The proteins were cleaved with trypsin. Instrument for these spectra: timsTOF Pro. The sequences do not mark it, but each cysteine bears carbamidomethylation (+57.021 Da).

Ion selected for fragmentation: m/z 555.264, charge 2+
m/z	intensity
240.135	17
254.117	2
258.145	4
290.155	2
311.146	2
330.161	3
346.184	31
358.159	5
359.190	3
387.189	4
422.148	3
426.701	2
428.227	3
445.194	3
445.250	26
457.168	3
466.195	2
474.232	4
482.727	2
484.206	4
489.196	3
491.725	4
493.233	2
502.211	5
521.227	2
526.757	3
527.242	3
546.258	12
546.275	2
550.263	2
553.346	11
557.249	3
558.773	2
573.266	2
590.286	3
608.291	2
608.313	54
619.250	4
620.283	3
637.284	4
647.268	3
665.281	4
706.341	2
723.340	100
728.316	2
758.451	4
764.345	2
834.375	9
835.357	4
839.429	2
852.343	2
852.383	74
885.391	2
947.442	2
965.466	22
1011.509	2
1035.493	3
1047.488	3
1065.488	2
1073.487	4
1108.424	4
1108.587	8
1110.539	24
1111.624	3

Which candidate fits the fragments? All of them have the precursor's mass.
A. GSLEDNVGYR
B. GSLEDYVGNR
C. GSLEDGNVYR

B
Count of matched b and y ions: 9 for A, 13 for B and 9 for C.

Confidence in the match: firm, 99%
Peak identities:
| m/z | ion |
|---|---|
| 723.34 | y6 |
| 852.38 | y7 |
| 608.31 | y5 |
| 346.18 | y3 |
| 445.25 | y4 |
| 965.47 | y8 |
| 240.14 | b3-H2O |
| 546.26 | p-H2O 2+ |
| 834.38 | y7-H2O |
| 358.16 | LED internal |
| 502.21 | b5 |
| 835.36 | y7-NH3 |
| 637.28 | a6 |
| 387.19 | b4 |
| 665.28 | b6 |
| 484.21 | b5-H2O |
| 474.23 | y8-H2O 2+ |
| 258.15 | b3 |
| 647.27 | b6-H2O |
| 445.19 | SLED internal |
| 526.76 | y9 2+ |
| 428.23 | y4-NH3 |
| 359.19 | a4 |
| 764.35 | b7 |
| 521.23 | LEDY internal |
| 947.44 | y8-H2O |
| 426.70 | y7 2+ |